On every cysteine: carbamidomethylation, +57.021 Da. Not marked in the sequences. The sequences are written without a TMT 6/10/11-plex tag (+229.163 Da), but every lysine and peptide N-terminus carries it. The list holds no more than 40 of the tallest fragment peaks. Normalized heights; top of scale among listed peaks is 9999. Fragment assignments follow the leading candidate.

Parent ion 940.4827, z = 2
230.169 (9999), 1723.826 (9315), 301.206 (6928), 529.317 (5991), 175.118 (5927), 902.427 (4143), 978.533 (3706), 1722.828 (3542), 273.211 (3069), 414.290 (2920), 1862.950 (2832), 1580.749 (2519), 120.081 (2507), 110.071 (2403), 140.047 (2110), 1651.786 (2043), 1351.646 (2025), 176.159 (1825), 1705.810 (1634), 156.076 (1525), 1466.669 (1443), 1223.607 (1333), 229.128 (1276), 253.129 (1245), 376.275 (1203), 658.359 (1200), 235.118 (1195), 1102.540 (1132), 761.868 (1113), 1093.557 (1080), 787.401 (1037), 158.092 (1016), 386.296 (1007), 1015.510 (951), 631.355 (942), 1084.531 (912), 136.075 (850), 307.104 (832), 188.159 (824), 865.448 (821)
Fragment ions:
175.118: y1
631.355: y6
865.448: y8
978.533: y9
1093.557: y10
1351.646: y12
1466.669: y13
301.206: b1
414.290: b2
529.317: b3
658.359: b4
787.401: b5
902.427: b6
1015.510: b7
1102.540: b8
158.092: y1-17
229.128: y2-17
1084.531: b8-18
273.211: a1
386.296: a2
120.081: immonium F
230.169: tag ion
Assignment: AIDEEDLSFSQGLAR, confident, 99%
Mods: only the fixed ones | Molecular formula: C78[13C]4H131N20[15N]O29 | Calculated monoisotopic mass: 1878.9526 Da | Precursor error: -0.9 ppm | Explained intensity: 61% | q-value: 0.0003 | Species: Nematostella vectensis | Neutral mass: 1878.951 Da | Order taken from the database: S10-A14

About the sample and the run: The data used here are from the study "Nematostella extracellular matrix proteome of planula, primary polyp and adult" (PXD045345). The specimen is from Nematostella vectensis. Recorded for this sample: material: decellularized mesoglea (extracellular matrix). The digesting enzyme was trypsin. What were the spectra measured on? Q Exactive.